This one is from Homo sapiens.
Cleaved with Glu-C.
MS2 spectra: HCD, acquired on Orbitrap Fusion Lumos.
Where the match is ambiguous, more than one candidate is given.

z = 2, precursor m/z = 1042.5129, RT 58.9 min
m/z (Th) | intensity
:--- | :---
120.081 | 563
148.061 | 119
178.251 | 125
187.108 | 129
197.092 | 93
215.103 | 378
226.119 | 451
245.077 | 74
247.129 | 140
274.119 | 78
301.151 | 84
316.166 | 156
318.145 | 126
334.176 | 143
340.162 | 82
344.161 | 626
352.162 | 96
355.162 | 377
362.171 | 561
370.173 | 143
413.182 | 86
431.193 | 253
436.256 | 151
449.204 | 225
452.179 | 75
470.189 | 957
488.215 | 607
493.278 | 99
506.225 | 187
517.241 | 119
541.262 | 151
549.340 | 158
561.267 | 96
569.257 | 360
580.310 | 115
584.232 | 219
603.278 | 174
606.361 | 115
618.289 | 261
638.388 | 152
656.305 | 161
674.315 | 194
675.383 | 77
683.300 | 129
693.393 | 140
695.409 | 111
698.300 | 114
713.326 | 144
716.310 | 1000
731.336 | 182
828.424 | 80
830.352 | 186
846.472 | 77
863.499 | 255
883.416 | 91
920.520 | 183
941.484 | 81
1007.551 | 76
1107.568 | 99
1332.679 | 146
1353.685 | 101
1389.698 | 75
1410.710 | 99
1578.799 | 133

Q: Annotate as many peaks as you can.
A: 120.081 -> Imm-F, 148.061 -> y1, 187.108 -> a2, 197.092 -> b2-18, 215.103 -> b2, 226.119 -> internal-PQ, 245.077 -> internal-ED, 247.129 -> y2, 334.176 -> a3, 340.162 -> internal-NPQ, 344.161 -> b3-18, 355.162 -> internal-PQE, 362.171 -> b3, 431.193 -> b4-18, 436.256 -> internal-PAGPI, 449.204 -> b4, 470.189 -> internal-PQED, 488.215 -> b5-18, 506.225 -> b5, 549.340 -> internal-PAGPIL, 569.257 -> internal-PQEDV, 603.278 -> b6, 638.388 -> internal-PILSLN, 656.305 -> b7-18, 674.315 -> b7, 698.300 -> y6-18, 713.326 -> b8-18, 716.310 -> y6, 731.336 -> b8, 830.352 -> y7, 1353.685 -> y12, 1410.710 -> y13, 1578.799 -> y15

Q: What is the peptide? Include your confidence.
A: [Acetyl]-ATFSGPAGPILSLNPQEDVE (prob. 0.99)

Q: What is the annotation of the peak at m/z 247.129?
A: The ion y2 gives the peak at m/z 247.129; it corresponds to the last 2 residues (VE), charge 1+.

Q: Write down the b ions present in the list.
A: b2, b3, b4, b5, b6, b7 and b8.